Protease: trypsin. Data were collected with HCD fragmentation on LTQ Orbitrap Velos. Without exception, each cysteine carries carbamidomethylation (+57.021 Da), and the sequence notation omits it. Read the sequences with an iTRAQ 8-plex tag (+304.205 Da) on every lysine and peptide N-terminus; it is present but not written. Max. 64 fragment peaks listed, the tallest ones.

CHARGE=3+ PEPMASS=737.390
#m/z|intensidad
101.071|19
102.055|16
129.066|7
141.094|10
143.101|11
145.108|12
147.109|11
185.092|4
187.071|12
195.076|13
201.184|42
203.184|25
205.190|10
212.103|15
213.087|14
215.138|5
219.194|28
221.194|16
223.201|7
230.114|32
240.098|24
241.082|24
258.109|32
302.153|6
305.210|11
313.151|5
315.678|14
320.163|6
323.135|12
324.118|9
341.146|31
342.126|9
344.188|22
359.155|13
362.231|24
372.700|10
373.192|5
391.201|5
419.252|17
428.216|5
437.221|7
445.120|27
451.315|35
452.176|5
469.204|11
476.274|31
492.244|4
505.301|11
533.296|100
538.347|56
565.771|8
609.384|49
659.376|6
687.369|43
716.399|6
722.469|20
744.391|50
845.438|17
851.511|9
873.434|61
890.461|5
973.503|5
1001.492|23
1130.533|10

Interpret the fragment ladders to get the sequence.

Taking the precursor at m/z 737.390 with its charge of 3+, we get a neutral mass of 2209.148 Da.

Series: y; read from: C-terminus; start: water plus a proton (19.018):
y1 451.315: +432.297 = K(+304.21)
y2 538.347: +87.032 = S
y3 609.384: +71.037 = A
y4 722.469: +113.085 = L/I
y5 851.511: +129.042 = E
What is left from the last y ion to MH+: 1358.64 = a gap, not read here

b ladder as read from the N-terminus, with a proton (1.007) as the base:
b1 362.231: +361.224 = G with the terminal +304.21
b2 419.252: +57.021 = G
b3 476.274: +57.022 = G
b4 533.296: +57.022 = G
b6 687.369: +154.073 = a gap that may be G + P (this step gives no order)
b7 744.391: +57.022 = G
b8 873.434: +129.043 = E
b9 1001.492: +128.058 = Q
b10 1130.533: +129.041 = E

Across the two ladders, b 1130.533 to the complement of y 851.511: 229.12 = a gap that may be Q + T (this step gives no order)

These singly charged ions give only part of the sequence: GGGG[154.073 Da]GEQE[229.12 Da]ELASK. I and L are not distinguished.

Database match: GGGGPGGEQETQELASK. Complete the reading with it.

154.073 = PG (calculated 154.074)
229.12 = TQ (calculated 229.106)
Peptide mass: 2209.144 Da (calculated).

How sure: high, 99%
Assignments:
533.30  b4
873.43  b8
538.35  y2
744.39  b7
609.38  y3
687.37  b6
451.32  y1
258.11  int. EQ
230.11  int. TQ
341.15  int. PGGE
476.27  b3
240.10  int. EQ-18
362.23  b1
1001.49  b9
722.47  y4
101.07  imm Q
419.25  b2
845.44  a8
102.06  imm E
212.10  int. GGP
359.16  int. QET
187.07  int. GE
305.21  tag ion
469.20  int. PGGEQ
505.30  a4
1130.53  b10
851.51  y5
716.40  a7
659.38  a6
973.50  a9